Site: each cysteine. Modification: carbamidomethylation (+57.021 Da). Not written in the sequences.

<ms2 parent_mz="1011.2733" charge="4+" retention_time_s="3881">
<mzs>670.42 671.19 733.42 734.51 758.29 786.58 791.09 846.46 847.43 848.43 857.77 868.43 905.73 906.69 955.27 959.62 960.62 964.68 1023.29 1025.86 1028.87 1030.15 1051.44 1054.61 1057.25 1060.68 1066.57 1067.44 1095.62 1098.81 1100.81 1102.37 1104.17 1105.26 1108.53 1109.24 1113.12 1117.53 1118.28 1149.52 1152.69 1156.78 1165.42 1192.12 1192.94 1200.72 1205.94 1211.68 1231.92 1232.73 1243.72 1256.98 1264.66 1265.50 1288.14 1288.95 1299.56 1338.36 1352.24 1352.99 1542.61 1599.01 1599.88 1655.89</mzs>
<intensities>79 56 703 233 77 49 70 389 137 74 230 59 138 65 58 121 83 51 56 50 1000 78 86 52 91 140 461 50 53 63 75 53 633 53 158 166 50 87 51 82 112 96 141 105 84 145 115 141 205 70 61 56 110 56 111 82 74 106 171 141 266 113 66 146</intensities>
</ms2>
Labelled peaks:
733.42,y(7)
846.46,y(8)
959.62,y(9)
670.42,y(12) 2+
791.09,y(14) 2+
905.73,y(16) 2+
955.27,y(17) 2+
1200.72,y(21) 2+
1264.66,y(22) 2+
1338.36,y(23) 2+
1149.52,y(30) 3+
1152.69,b(11)
857.77,b(16) 2+
1117.53,b(20) 2+
1231.92,b(22) 2+
1288.14,b(23) 2+
1352.24,b(24) 2+
1542.61,b(27) 2+
1599.01,b(28) 2+
1066.57,b(28) 3+
1104.17,b(29) 3+
1028.87,y(18) 2+ or b(27) 3+
1165.42,y(20) 2+ or b(31) 3+
1211.68,y(32) 3+ or a(12)
734.51,y(7) iso1
847.43,y(8) iso1
960.62,y(9) iso1
Likeliest peptide: ALILGELEKGQSQFQALCFVTQLQHNEIIPSEAMAK (prob. 99%)
Mods: only the fixed ones | Calculated mass: 4041.0704 Da | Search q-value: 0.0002 | Protein: Out at first protein homolog (OAF, Q86UD1) | Residues whose order the peaks leave open: A1-E6, L7-Q11, S12-Q13, L17-F19, T21-Q22, H25-E27, P30-K36

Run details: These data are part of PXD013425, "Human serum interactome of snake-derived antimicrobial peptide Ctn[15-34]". The sample originates from Homo sapiens. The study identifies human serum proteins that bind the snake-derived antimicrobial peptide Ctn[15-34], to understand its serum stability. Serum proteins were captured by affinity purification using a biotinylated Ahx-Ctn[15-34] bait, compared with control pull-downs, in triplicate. Digestion: trypsin. Fragmentation: CID; instrument: LTQ Orbitrap Velos. Fragment masses are of low resolution, good to about 0.5 m/z.